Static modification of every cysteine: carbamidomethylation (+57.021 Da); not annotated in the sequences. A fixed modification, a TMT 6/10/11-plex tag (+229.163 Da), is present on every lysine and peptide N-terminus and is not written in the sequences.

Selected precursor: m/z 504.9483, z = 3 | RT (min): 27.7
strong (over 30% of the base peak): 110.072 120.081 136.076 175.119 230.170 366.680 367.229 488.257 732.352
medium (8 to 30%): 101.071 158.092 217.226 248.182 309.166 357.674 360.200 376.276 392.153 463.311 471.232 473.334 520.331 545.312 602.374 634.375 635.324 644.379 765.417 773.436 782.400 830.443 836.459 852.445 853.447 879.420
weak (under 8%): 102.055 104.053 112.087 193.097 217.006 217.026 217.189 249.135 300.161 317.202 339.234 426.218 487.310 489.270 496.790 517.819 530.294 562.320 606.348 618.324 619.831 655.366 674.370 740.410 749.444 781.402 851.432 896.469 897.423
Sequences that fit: {"SVEVEGYGSK": "confident, 99%"}
PTMs: only the fixed ones
Molecular formula: C61[13C]8H111N13[15N]2O22
Explained intensity: 25%
Bonds covered: 8 of 9
Peak labels: 136.076 imm(Y) | 230.170 whole tag | 376.276 y1 | 520.331 y3 | 545.312 b3 | 852.445 y6-NH3 | 644.379 b4 | 773.436 b5 | 463.311 y2 | 830.443 b6 | 102.055 imm(E) | 851.432 y6-H2O | 740.410 y5 | 317.202 b1

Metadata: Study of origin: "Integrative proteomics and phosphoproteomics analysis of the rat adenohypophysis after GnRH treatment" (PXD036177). The sample was taken from Rattus norvegicus. Conditions of this sample: material: adenohypophysis; multiplexed conditions: negative control and GnRH (gonadorelin) treated. The protease used was trypsin. Instrument: Q Exactive HF; fragmentation: HCD.